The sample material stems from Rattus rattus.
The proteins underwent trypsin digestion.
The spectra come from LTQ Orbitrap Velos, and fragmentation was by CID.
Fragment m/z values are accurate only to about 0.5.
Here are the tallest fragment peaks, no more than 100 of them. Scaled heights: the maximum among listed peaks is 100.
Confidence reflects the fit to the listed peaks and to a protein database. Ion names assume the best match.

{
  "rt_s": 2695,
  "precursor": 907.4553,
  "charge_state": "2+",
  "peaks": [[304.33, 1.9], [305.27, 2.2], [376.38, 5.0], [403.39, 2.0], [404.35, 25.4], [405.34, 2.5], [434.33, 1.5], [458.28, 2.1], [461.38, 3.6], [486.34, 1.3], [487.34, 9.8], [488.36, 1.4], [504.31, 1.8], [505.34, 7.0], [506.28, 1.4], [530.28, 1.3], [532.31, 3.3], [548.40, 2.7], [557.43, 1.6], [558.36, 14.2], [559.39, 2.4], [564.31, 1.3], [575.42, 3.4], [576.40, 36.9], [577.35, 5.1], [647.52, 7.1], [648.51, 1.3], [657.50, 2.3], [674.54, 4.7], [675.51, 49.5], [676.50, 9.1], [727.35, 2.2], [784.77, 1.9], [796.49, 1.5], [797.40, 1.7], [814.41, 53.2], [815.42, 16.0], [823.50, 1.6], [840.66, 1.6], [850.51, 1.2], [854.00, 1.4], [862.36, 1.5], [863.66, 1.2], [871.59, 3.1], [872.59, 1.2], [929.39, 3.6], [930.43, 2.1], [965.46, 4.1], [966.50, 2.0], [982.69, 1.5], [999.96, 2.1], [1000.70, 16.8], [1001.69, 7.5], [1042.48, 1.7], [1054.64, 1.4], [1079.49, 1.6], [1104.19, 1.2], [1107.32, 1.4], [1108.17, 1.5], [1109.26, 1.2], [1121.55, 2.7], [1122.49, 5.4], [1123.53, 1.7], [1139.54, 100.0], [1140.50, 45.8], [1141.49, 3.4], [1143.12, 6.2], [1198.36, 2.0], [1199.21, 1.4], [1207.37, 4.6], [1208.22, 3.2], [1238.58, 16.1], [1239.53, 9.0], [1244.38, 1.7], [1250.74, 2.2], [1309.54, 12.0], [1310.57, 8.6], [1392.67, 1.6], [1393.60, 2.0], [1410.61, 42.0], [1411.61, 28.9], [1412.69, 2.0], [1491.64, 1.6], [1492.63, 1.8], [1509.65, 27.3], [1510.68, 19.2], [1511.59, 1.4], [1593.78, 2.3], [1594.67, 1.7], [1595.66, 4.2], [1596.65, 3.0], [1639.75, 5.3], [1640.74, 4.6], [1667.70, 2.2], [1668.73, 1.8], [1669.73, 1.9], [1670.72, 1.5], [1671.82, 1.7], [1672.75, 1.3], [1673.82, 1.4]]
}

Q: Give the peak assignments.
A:
y9 1139.54
y6 814.41
b4 675.51
y9+i 1140.50
y12 1410.61
b3 576.40
y12+i 1411.61
b1 or y3 404.35
b7 1000.70
y10 1238.58
y6+i 815.42
b3-H2O 558.36
y11 1309.54
b2-H2O 487.34
b4+i 676.50
y10+i 1239.53
y11+i 1310.57
b7+i 1001.69
a4 647.52
b2 505.34
y9-NH3 1122.49
b12 1639.75
b3+i 577.35
a1 376.38
b12+i 1640.74
y7 929.39
a3 548.40
y9-H2O 1121.55
b3-H2O+i 559.39
b4-H2O 657.50
y5 727.35
b9 1250.74
y7+i 930.43
y12-NH3 1393.60
y9-NH3+i 1123.53
b2+i 506.28
b2-H2O+i 488.36

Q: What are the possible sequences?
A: [iTRAQ8plex]-VTAVPLDSYC[Carbamidomethyl]NDR
Assignment confidence: 99%

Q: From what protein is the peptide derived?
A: Chromatin-remodeling ATPase INO80 (Ino80, D4A6Q6, Rattus norvegicus), residues 1020 to 1032.

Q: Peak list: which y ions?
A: y5, y6, y7, y9, y10, y11 and y12.